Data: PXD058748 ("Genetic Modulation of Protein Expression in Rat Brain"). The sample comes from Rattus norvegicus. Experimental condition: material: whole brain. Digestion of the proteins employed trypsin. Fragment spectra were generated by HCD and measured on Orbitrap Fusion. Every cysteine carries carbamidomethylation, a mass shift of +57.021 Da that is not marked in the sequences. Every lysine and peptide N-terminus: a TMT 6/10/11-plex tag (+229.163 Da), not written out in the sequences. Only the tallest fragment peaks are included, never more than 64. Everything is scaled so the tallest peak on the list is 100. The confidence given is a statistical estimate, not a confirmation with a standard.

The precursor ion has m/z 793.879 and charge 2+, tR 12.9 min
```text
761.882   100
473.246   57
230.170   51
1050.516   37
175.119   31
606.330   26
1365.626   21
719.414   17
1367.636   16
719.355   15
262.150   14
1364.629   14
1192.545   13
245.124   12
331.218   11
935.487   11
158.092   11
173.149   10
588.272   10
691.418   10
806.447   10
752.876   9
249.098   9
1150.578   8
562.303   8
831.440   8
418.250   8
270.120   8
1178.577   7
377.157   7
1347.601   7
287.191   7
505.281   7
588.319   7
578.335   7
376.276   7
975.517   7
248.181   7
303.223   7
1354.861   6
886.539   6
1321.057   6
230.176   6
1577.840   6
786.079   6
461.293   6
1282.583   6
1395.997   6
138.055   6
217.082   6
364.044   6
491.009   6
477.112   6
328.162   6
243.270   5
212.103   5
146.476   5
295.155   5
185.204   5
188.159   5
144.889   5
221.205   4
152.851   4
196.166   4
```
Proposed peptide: TSSTLSEDQM[Oxidation]SR (confidence 99%)
Theoretical neutral mass: 1585.7457 Da; Taxon: Rattus norvegicus; Measured neutral mass: 1585.743 Da; Stretches of unproven order: none
Matched peaks: 761.88 = precursor-CH4SO++, 473.25 = y4-CH4SO, 230.17 = whole tag, 1050.52 = b8, 175.12 = y1, 606.33 = b4, 719.41 = b5, 262.15 = y2, 1192.55 = y11-CH4SO, 245.12 = y2-NH3, 331.22 = b1, 935.49 = b7, 158.09 = y1-NH3, 588.27 = y5-CH4SO, 691.42 = a5, 806.45 = b6, 1150.58 = a9, 418.25 = b2, 1178.58 = b9, 505.28 = b3, 588.32 = b4-H2O, 578.34 = a4, 303.22 = a1